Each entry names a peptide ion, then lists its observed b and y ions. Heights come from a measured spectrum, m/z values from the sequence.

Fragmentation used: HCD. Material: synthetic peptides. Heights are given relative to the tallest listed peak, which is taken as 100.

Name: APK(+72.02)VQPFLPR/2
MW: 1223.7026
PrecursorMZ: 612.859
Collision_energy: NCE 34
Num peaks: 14
169.097 10 b2
175.119 28 y1
272.172 25 y2
369.213 80 b3
385.256 2 y3
468.282 16 b4
532.324 5 y4
577.340 53 y9++
596.340 7 b5
629.377 100 y5
757.436 69 y6
856.504 94 y7
1056.620 49 y8
1153.673 3 y9

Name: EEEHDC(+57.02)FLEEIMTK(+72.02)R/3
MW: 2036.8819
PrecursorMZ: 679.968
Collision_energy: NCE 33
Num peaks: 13
175.119 18 y1
259.092 11 b2
304.165 3 y4++
360.707 2 y5++
375.235 11 y2
476.283 50 y3
525.194 4 b4
607.323 100 y4
640.221 6 b5
720.407 43 y5
849.450 40 y6
978.492 34 y7
1091.577 4 y8

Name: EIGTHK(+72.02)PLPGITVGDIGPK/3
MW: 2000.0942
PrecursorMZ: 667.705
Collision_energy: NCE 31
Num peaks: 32
147.113 15 y1
243.134 27 b2
244.166 28 y2
300.155 4 b3
301.187 50 y3
343.198 5 y7++
369.693 1 b6++
393.721 4 y8++
414.271 49 y4
418.219 7 b7++
450.263 8 y9++
474.761 10 b8++
527.301 36 y11++
529.298 17 y5
538.262 16 b5
586.320 81 y6
608.340 9 b11++
658.864 12 b12++
685.388 73 y7
738.378 36 b6
786.436 100 y8
835.431 10 b7
851.480 3 y16++
879.991 2 y17++
899.520 12 y9
948.515 47 b8
956.541 42 y10
1053.594 57 y11
1102.589 24 b10
1166.678 1 y12
1215.673 8 b11
1263.731 7 y13

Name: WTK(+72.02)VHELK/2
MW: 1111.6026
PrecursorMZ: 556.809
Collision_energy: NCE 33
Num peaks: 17
147.113 38 y1
260.197 38 y2
288.134 12 b2
362.692 2 b5++
389.239 18 y3
413.245 10 y6++
427.214 5 b6++
463.769 16 y7++
488.250 10 b3
526.298 55 y4
587.319 5 b4
625.367 37 y5
724.378 9 b5
825.483 83 y6
853.420 16 b6
926.531 100 y7
966.504 8 b7

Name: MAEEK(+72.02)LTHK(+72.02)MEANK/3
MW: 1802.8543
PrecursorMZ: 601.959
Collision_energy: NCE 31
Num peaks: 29
131.081 13 y2++
147.113 78 y1
203.085 100 b2
261.156 35 y2
296.642 3 y5++
332.127 10 b3
332.193 38 y3
461.170 7 b4
461.235 19 y4
465.229 15 y7++
515.753 19 y8++
592.276 27 y5
606.800 4 b9++
661.286 4 b5
672.353 33 y10++
736.842 4 b11++
736.874 22 y11++
772.360 6 b12++
792.392 71 y6
801.396 82 y12++
836.914 84 y13++
875.418 5 b7
929.451 38 y7
1030.499 30 y8
1143.583 18 y9
1212.593 11 b9
1343.633 2 b10
1343.699 1 y10
1472.741 2 y11

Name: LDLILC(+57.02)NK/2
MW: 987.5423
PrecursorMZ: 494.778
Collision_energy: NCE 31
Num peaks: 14
147.113 37 y1
229.118 74 b2
261.156 91 y2
267.639 1 y4++
342.202 44 b3
380.723 1 y6++
421.186 53 y3
455.286 6 b4
534.270 100 y4
647.354 70 y5
728.401 2 b6
760.439 45 y6
842.444 1 b7
875.466 38 y7

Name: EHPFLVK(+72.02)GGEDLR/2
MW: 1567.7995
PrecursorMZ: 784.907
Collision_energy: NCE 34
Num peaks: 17
175.119 10 y1
267.109 46 b2
288.203 41 y2
364.162 3 b3
403.230 2 y3
511.230 3 b4
589.294 1 y5
624.314 3 b5
646.315 21 y6
651.856 7 y11++
723.382 2 b6
846.432 24 y7
945.500 21 y8
1058.584 20 y9
1205.652 15 y10
1281.611 2 b11
1302.705 100 y11

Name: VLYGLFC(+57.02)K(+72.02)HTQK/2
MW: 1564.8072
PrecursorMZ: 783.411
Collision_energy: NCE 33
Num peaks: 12
147.113 95 y1
213.160 100 b2
275.171 23 y2
376.219 42 y3
376.223 42 b3
433.245 45 b4
513.278 54 y4
595.803 25 y9++
595.805 25 b9++
713.394 44 y5
1190.599 42 y9
1190.603 42 b9

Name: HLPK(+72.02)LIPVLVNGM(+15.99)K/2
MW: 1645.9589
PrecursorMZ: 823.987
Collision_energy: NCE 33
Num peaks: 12
147.113 15 y1
251.150 100 b2
351.170 4 y3
465.213 10 y4
548.319 4 b4
564.281 5 y5
677.365 7 y6
698.915 13 y12++
774.487 8 b6
873.486 45 y8
986.570 7 y9
1396.823 21 y12

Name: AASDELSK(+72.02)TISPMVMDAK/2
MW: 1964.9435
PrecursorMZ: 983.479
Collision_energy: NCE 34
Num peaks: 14
143.081 24 b2
147.113 61 y1
218.150 50 y2
230.114 15 b3
333.177 29 y3
464.217 59 y4
474.183 32 b5
563.286 26 y5
690.349 22 y12++
791.379 95 y7
878.411 89 y8
991.495 42 y9
1092.543 100 y10
1379.691 47 y12

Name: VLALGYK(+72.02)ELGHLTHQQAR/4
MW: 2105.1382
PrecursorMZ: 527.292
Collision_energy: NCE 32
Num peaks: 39
175.119 18 y1
213.160 82 b2
246.156 4 y2
251.640 1 y4++
284.197 40 b3
320.170 6 y5++
370.694 6 y6++
374.215 4 y3
387.548 1 y10+++
397.281 2 b4
427.236 6 y7++
495.765 9 y8++
497.267 11 y12+++
502.273 14 y4
524.276 31 y9++
551.622 17 y13+++
570.629 30 y14+++
580.818 22 y10++
608.323 32 y15+++
617.366 1 b6
621.004 2 b16+++
632.003 8 y16+++
639.332 12 y5
645.339 41 y11++
669.697 1 y17+++
683.890 1 b12++
740.380 16 y6
745.397 50 y12++
826.929 18 y13++
853.464 10 y7
855.440 100 y14++
911.982 6 y15++
946.524 1 b8
947.500 2 y16++
990.523 6 y8
1047.544 5 y9
1160.628 4 y10
1289.671 2 y11
1489.787 1 y12